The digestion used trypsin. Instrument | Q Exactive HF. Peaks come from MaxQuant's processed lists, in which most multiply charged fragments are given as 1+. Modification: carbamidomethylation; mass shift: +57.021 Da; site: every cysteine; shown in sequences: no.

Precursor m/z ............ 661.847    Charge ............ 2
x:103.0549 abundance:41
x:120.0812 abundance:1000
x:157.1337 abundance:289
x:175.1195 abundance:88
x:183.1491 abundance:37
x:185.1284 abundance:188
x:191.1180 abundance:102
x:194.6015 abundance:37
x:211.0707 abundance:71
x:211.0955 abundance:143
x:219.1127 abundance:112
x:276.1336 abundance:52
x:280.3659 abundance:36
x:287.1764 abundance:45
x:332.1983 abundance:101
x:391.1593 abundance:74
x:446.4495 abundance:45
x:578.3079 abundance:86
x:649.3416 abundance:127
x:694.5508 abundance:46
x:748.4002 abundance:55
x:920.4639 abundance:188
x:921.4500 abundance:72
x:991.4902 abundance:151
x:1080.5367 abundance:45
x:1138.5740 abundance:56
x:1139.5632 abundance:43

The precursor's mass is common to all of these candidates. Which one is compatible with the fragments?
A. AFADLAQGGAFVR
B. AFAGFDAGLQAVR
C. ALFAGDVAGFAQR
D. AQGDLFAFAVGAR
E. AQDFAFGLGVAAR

Best fit: C

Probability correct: 99%
Fragment matches: 120.0812 F immonium, 157.1337 a2, 920.4639 y9, 185.1284 b2, 991.4902 y10, 649.3416 y6, 219.1127 int. FA, 191.1180 int. FA-CO, 332.1983 b3, 175.1195 y1, 578.3079 y5, 391.1593 int. FAGD, 1138.5740 y11, 748.4002 y7, 276.1336 int. FAG